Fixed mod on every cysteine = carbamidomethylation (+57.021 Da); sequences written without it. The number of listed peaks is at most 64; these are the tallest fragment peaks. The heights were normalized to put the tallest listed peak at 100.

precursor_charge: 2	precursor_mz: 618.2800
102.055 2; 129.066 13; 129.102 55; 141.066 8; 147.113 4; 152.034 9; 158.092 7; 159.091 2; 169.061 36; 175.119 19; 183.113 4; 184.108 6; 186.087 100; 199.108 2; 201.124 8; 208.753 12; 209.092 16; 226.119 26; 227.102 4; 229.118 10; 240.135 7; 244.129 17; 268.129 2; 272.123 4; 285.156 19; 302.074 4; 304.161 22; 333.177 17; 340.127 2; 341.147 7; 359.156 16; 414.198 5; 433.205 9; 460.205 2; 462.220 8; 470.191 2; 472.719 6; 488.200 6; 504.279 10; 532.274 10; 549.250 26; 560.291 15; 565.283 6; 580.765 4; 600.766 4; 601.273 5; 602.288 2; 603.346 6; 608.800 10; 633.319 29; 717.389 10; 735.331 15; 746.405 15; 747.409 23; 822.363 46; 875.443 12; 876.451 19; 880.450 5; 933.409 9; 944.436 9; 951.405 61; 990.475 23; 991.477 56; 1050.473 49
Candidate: GQVESWSEGEK - 99%
Modified residues: none
Elemental formula: C52H78N14O21
Theoretical neutral mass: 1234.5466 Da
Precursor mass error: -0.9 ppm
Bonds covered: 8 of 10
Neutral mass: 1234.545 Da
Order not fixed by the main ion series: G1-Q2, G9-E10
Interpreted peaks:
102.06 immonium E
129.10 y1-H2O
147.11 y1
158.09 a2
159.09 immonium W
169.06 b2-NH3
186.09 b2
201.12 internal VE-CO
229.12 internal VE
268.13 b3-NH3
285.16 b3
333.18 y3
414.20 b4
462.22 y4
549.25 y5
580.77 y10-H2O++
735.33 y6
822.36 y7
951.41 y8
1050.47 y9

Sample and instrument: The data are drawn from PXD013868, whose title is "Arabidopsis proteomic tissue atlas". This one is from Arabidopsis thaliana. Peptides were produced with trypsin as the protease. The instrument was Q Exactive HF, and the fragmentation method was HCD.